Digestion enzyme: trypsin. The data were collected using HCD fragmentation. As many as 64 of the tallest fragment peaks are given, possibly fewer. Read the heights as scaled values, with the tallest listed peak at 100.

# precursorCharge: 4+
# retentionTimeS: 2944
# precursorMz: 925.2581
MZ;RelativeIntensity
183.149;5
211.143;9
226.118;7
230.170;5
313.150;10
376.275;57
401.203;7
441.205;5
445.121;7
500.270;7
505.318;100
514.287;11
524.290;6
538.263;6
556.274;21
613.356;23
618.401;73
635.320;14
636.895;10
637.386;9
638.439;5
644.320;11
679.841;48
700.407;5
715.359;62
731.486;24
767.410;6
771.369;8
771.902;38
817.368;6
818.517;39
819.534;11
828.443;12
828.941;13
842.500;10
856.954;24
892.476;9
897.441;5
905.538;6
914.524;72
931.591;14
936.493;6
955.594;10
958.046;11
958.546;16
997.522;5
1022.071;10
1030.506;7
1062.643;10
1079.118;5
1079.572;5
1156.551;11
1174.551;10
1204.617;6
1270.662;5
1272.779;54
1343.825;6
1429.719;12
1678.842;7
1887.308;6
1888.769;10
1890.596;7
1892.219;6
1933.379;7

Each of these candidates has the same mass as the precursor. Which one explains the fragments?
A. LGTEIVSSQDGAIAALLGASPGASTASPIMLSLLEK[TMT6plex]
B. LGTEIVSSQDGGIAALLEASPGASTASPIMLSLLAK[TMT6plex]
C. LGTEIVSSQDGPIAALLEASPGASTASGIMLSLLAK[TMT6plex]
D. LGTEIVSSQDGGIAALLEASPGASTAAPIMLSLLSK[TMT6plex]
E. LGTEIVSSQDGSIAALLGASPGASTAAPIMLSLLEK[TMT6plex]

Select E (LGTEIVSSQDGSIAALLGASPGASTAAPIMLSLLEK[TMT6plex]). Matched ions (b and y): 13 for A, 5 for B, 5 for C, 5 for D and 18 for E.

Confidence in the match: highly likely
Annotation:
183.149,internal PI-CO
211.143,internal PI
226.118,internal PGA
230.170,whole tag
313.150,internal GASP
376.275,y1
401.203,b4
505.318,y2
514.287,b5
613.356,b6
618.401,y3
636.895,y9^2
731.486,y4
818.517,y5
914.524,y16^2
958.046,y17^2
958.546,y17^2 isotope
1022.071,y19^2
1030.506,b10
1062.643,y7
1156.551,b12-H2O
1174.551,b12
1272.779,y9
1343.825,y10
1429.719,b15